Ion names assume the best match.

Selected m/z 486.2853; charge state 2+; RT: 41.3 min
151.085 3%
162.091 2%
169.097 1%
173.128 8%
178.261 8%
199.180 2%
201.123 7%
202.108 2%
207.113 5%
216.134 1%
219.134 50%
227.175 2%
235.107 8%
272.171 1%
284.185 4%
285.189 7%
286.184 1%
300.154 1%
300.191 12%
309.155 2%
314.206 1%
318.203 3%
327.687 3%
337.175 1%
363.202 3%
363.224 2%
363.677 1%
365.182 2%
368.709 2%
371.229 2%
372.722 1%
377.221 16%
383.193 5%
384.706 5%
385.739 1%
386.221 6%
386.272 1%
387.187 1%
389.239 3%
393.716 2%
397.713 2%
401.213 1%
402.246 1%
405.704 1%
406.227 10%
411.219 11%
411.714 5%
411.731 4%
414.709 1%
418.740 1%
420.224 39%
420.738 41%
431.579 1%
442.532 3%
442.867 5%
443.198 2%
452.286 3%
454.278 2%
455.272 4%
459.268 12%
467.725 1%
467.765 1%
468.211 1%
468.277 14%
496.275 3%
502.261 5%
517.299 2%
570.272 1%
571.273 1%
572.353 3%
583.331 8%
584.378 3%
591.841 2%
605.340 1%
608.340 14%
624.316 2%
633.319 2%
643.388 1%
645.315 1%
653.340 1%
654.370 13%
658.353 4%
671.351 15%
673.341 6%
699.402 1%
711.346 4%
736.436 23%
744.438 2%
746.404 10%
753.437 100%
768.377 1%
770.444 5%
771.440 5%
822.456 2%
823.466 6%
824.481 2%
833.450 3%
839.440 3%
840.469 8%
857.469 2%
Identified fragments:
y2-H2O	201.123
y2	219.134
y3-H2O	300.191
y3	318.203
b6(2+)	327.687
b7-NH3(2+)	368.709
y4-H2O	371.229
b7(2+)	377.221
y4	389.239
b8-H2O(2+)	411.731
b8(2+)	420.738
b4	455.272
y5	517.299
b5	583.331
b6	654.370
b7	753.437
b8-H2O	822.456
b8	840.469
Sequences that fit:
1) RANIQAVSL (firm)
Modified residues: none; Precursor error: +0.1 ppm; Bond coverage: 5 of 8; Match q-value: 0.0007; Source protein: Charged multivesicular body protein 2a (CHMP2A, O43633); Residues: 80-88; Neutral mass: 970.556 Da; Stretches of unproven order: R1-I4
Probable second peptide in the scan: FSKPPNPAL/2 at m/z 485.77, with b2 235.107, b3 363.202, y6 608.340, b6 671.351, y7 736.436, y8 823.466, b8 839.440

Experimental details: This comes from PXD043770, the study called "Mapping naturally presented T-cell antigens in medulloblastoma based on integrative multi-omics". The biological source of the sample is Homo sapiens. Recorded for this sample: material: brain tumor tissue; clinical group: medulloblastoma; extract: HLA class I immunoprecipitation (W6/32). The peptides were measured without protease digestion. Instrument: Orbitrap Fusion Lumos; fragmentation: CID.